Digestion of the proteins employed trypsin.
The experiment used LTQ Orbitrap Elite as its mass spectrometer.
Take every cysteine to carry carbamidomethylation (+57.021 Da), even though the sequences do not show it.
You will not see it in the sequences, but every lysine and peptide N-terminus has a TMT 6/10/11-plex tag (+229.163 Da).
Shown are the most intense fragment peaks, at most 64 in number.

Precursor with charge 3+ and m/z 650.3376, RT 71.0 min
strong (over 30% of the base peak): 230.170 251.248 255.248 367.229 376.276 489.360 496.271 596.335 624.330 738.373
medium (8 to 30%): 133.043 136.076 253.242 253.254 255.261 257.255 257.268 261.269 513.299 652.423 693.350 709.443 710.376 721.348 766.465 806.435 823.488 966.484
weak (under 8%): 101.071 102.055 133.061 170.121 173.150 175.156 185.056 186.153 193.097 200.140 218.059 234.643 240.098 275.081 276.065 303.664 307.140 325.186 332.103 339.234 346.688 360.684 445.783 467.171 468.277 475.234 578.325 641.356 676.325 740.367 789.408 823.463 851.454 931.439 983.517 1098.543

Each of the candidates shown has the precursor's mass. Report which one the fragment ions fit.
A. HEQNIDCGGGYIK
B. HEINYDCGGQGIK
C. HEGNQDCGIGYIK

Candidate A.

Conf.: 99%
Matched peaks: imm(Q) 101.071, imm(E) 102.055, imm(C(cam)) 133.043, imm(Y) 136.076, internal-CG 218.059, whole tag 230.170, internal-CGG 275.081, internal-DC 276.065, b3-18(2+) 303.664, internal-CGGG 332.103, a1 339.234, b4-18(2+) 360.684, b1 367.229, y1 376.276, a2 468.277, b6-17(2+) 475.234, y2 489.360, b2 496.271, a3 596.335, b3 624.330, y3 652.423, y4 709.443, a4 710.376, b4-17 721.348, b4 738.373, y5 766.465, a5 823.463, y6 823.488, b5 851.454, b6 966.484, y7 983.517, y8 1098.543